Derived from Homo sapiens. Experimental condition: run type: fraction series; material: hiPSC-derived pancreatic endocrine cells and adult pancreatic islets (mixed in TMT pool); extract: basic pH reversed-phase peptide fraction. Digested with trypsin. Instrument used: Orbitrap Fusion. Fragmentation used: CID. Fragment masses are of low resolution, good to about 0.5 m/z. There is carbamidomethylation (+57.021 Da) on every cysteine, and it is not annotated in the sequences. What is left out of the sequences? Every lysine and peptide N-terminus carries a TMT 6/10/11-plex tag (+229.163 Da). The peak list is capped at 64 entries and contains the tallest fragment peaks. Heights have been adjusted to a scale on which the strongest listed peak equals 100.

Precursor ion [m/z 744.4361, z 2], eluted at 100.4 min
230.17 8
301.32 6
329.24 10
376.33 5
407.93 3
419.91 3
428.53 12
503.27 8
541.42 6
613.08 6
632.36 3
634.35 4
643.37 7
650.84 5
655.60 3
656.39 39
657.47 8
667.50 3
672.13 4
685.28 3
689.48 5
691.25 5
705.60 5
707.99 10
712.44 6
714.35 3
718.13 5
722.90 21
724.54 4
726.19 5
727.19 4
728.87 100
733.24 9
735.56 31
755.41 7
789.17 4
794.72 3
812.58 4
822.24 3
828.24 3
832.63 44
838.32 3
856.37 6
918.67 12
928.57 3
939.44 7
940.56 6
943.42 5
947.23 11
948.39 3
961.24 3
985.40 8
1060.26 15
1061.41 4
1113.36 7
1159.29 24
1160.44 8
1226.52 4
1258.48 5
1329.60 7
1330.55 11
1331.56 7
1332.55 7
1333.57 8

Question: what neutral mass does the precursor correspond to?
Taking the proton mass 1.00728 off the m/z and then multiplying by 2 gives 1486.858 Da.

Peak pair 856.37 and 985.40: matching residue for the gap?
The interval measures 129.03 and matches glutamate (E), residue mass 129.04.

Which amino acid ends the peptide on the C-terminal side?
That is arginine (R).

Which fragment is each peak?
503.27: y4+, 632.36: y5+ +E, 733.24: y6+ +T, 832.63: y7+ +V, 947.23: y8+ +D, 1060.26: y9+ +L, 1159.29: y10+ +V, 329.24: b1+ +V, 541.42: b3+ +VL, 656.39: b4+ +D, 755.41: b5+ +V, 856.37: b6+ +T, 985.40: b7+ +E, 1113.36: b8+ +Q, 1226.52: b9+ +I, 838.32: b6-H2O+, 735.56: precursor-H2O++, 657.47: b4+ 13C, 948.39: y8+ 13C, 1061.41: y9+ 13C, 1160.44: y10+ 13C

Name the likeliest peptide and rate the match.
VVLDVTEQISR (99%)

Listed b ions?
b1, b3, b4, b5, b6, b7, b8 and b9.

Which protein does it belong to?
TATA box-binding protein-associated factor RNA polymerase I subunit C (TAF1C, Q15572), residues 99 to 109.

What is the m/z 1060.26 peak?
m/z 1060.26: y9+, the last 9 residues (LDVTEQISR), charge 1+.